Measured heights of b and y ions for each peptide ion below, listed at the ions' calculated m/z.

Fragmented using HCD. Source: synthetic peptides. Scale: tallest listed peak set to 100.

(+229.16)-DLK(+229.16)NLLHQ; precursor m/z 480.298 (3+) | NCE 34
147.076	26	y1+
284.135	26	y2+
345.197	5	b1+
397.219	2	y3+
408.273	8	b3++
465.295	54	b4++
521.837	100	b5++
578.379	92	b6++
646.908	7	b7++
1042.666	1	b5+
1155.750	1	b6+

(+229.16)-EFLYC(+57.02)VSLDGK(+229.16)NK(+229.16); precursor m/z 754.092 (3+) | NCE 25
359.213	8	b1+
376.276	3	y1+
424.292	1	y3++
452.803	100	y4++
490.319	4	y2+
506.281	4	b2+
510.316	6	y5++
566.858	2	y6++
610.374	5	y7++
619.365	6	b3+
659.908	2	y8++
739.924	5	y9++
782.429	5	b4+
821.455	8	y10++
877.997	4	y11++
885.979	3	b11++
904.598	2	y4+
942.459	3	b5+
943.000	3	b12++
951.532	9	y12++
1019.625	3	y5+
1041.528	3	b6+
1128.560	1	b7+
1219.741	2	y7+
1356.671	20	b9+

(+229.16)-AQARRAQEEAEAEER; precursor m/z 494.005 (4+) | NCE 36
175.119	60	y1+
304.162	90	y2+
380.886	20	b8+++
423.900	40	b9+++
433.204	20	y3+
442.275	10	b6++
447.579	10	b10+++
490.593	70	b11+++
504.241	60	y4+
514.273	40	b12+++
557.287	100	b13+++
600.301	30	b14+++
633.284	30	y5+
704.321	30	y6+
735.387	20	b11++

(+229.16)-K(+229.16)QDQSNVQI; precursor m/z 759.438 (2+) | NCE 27
260.160	8	y2+
359.229	2	y3+
479.790	3	b4++
523.306	4	b5++
580.327	22	b6++
587.428	2	b1+
629.861	59	b7++
688.362	6	y6+
693.891	100	b8++
830.514	12	b3+
958.572	3	b4+
1045.604	2	b5+
1159.647	4	b6+
1258.716	8	b7+

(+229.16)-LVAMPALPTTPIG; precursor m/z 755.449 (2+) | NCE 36
189.123	9	y2+
286.176	69	y3+
343.254	15	b1+
387.224	7	y4+
442.323	20	b2+
513.360	51	b3+
585.324	7	y6+
644.400	100	b4+
812.490	76	b6+
925.574	69	b7+
1123.675	3	b9+
1224.722	2	b10+

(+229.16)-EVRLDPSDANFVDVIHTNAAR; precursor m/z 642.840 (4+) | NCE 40
175.119	35	y1+
246.156	3	y2+
307.695	12	b3++
317.193	4	y3+
335.175	16	y6++
359.213	6	b1+
421.750	100	b5++
431.236	13	y4+
458.281	4	b2+
513.793	3	b7++
532.284	40	y5+
571.306	58	b8++
606.825	20	b9++
614.382	6	b3+
652.325	7	y18+++
663.846	79	b10++
669.343	49	y6+
737.380	28	b11++
782.427	26	y7+
786.915	5	b12++
842.493	28	b5+
844.428	63	b13++
881.495	15	y8+
996.522	26	y9+
1095.591	8	y10+
1141.605	6	b8+
1212.642	4	b9+
1242.659	4	y11+
1326.685	5	b10+

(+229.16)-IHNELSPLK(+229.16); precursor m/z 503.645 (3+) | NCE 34
240.660	6	b2++
293.710	30	y3++
297.682	41	b3++
337.226	4	y4++
343.254	6	b1+
362.203	100	b4++
376.276	29	y1+
418.745	15	b5++
462.261	9	b6++
480.313	17	b2+
489.360	18	y2+
586.413	43	y3+
594.356	4	b3+
673.445	21	y4+
723.399	8	b4+
786.529	3	y5+
836.483	3	b5+
923.515	3	b6+

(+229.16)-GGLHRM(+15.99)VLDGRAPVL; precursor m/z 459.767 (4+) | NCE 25
132.102	18	y1+
299.836	1	b6+++
332.859	6	b7+++
370.553	3	b8+++
408.896	5	b9+++
479.936	3	b11+++
498.784	5	b7++
503.615	32	b12+++
535.966	4	b13+++
555.326	1	b8++
568.989	100	b14+++
612.383	2	y6+
612.840	4	b9++
727.410	6	y7+

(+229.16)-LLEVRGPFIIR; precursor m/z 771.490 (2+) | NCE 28
175.119	100	y1+
288.203	9	y2+
343.254	45	b1+
401.287	3	y3+
420.779	4	b5++
456.338	17	b2+
479.303	33	y8++
543.825	3	y9++
571.350	10	b8++
585.381	52	b3+
600.367	7	y10++
627.892	25	b9++
645.408	10	y5+
684.434	36	b10++
702.430	40	y6+
840.550	19	b5+
858.531	4	y7+
897.572	8	b6+
957.599	24	y8+
1086.642	4	y9+
1141.693	5	b8+
1199.726	9	y10+
1254.777	13	b9+
1367.861	57	b10+

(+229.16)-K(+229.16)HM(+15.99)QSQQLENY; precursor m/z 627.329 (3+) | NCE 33
182.081	22	y1+
296.124	21	y2+
362.747	4	b2++
425.167	2	y3+
436.265	3	b3++
500.294	9	b4++
543.810	13	b5++
587.428	3	b1+
607.839	46	b6++
671.869	100	b7++
724.487	2	b2+
728.411	32	b8++
792.932	41	b9++
849.953	14	b10++

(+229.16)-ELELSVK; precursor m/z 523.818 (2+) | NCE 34
147.113	87	y1+
246.181	10	y2+
601.339	73	b3+
714.424	52	b4+
801.456	100	b5+
900.524	15	b6+

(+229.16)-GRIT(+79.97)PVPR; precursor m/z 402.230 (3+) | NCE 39
175.119	32	y1+
222.150	100	b2++
234.650	5	y4++
272.172	49	y2+
278.692	5	b3++
287.192	7	b1+
371.240	14	y3+
443.293	6	b2+
468.293	84	y4+

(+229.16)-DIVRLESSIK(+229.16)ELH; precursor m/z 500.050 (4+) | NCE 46
156.077	100	y1+
269.161	7	y2+
345.197	18	b1+
357.229	6	b4++
378.234	1	y4++
398.203	1	y3+
458.281	18	b2+
478.292	8	y6++
521.808	5	y7++
533.999	13	b10+++
557.350	8	b3+
565.324	15	b8++
577.014	17	b11+++
614.708	2	b12+++
621.866	4	b9++
755.461	1	y4+
1129.641	2	b8+
1242.725	3	b9+

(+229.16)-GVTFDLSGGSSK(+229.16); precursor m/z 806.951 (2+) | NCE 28
287.192	12	b1+
376.276	28	y1+
386.260	35	b2+
463.308	13	y2+
487.308	20	b3+
550.340	7	y3+
607.361	10	y4+
634.376	14	b4+
664.383	26	y5+
749.403	100	b5+
751.415	36	y6+
862.487	22	b6+
864.499	74	y7+
949.519	17	b7+
979.526	21	y8+
1063.562	5	b9+
1126.594	10	y9+
1227.642	25	y10+
1237.626	8	b11+
1326.710	7	y11+